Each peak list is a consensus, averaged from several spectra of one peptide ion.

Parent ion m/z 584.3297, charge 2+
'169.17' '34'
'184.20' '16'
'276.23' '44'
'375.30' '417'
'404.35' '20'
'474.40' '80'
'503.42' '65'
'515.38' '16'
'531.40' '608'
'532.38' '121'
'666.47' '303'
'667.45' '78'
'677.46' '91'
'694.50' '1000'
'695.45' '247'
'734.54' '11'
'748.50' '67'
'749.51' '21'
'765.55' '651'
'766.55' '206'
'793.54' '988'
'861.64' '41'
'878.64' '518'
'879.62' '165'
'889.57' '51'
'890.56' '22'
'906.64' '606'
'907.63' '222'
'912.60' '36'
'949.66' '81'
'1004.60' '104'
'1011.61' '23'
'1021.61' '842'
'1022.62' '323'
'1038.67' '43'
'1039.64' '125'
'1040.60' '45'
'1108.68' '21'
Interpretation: RVFQYVLDK - very strong, 99%
Modified residues: none; Molecular formula: C55H86N14O14; Calculated mass: 1166.6448 Da; Bonds covered: 8 of 8
Fragment annotation:
* 375.30 = y3 or a3
* 474.40 = y4
* 503.42 = a4
* 531.40 = b4
* 532.38 = b4 isotope
* 677.46 = b5-NH3
* 694.50 = b5
* 695.45 = b5 isotope
* 748.50 = y6-NH3
* 749.51 = y6-NH3 isotope
* 765.55 = y6
* 766.55 = y6 isotope
* 793.54 = b6
* 889.57 = b7-NH3
* 890.56 = b7-NH3 isotope
* 906.64 = b7
* 907.63 = b7 isotope
* 912.60 = y7
* 1004.60 = b8-NH3
* 1011.61 = y8
* 1021.61 = b8
* 1022.62 = b8 isotope

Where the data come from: This one is from Zea mays. The experiment used HCD for fragmentation. MS2 resolution: low (0.5 m/z tolerance).